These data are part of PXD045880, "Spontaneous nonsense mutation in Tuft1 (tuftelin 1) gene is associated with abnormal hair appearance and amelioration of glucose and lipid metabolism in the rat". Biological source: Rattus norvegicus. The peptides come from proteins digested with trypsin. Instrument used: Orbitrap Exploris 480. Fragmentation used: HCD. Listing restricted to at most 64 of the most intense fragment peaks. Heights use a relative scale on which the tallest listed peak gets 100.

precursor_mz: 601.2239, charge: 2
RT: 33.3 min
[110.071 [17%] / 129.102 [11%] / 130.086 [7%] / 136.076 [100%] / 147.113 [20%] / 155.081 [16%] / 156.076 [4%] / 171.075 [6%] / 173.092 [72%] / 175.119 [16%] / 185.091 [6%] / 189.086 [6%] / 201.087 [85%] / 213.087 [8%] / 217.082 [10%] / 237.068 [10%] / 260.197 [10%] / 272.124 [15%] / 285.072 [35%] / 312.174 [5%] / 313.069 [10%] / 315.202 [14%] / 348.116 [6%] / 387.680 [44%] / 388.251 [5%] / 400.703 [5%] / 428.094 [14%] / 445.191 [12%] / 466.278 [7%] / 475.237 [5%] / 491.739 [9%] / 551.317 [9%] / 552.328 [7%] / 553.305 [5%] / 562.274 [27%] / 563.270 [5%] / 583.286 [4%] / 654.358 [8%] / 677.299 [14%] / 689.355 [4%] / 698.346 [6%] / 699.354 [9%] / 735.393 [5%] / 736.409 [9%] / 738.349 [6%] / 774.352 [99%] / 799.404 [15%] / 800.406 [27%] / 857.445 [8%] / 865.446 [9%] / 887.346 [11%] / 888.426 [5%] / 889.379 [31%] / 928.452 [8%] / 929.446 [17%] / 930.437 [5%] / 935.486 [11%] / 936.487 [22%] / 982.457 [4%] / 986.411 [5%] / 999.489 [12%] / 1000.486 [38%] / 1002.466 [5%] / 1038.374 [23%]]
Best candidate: YC[Methylthio]DPDSYHR
Confidence in the match: 99%
Mods: methylthio (MMTS) blocking on C2; Elemental formula: C50H68N14O17S2; Precursor mass error: +0.3 ppm; Cleavages seen: 8 of 8; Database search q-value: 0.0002; Protein match: Splicing factor U2AF subunit (U2af2, F2Z3T9); Position in protein: 463-471; Measured neutral mass: 1200.433 Da; Order taken from the database: none
Peak labels:
136.076	Imm-Y
774.352	y6
387.680	y6 2+
285.072	a2
889.379	y7
562.274	y4
1038.374	y8
110.071	Imm-H
175.119	y1
677.299	y5
428.094	b3
445.191	y7 2+
313.069	b2
213.087	int. DP
185.091	int. DP-CO
475.237	y3
312.174	y2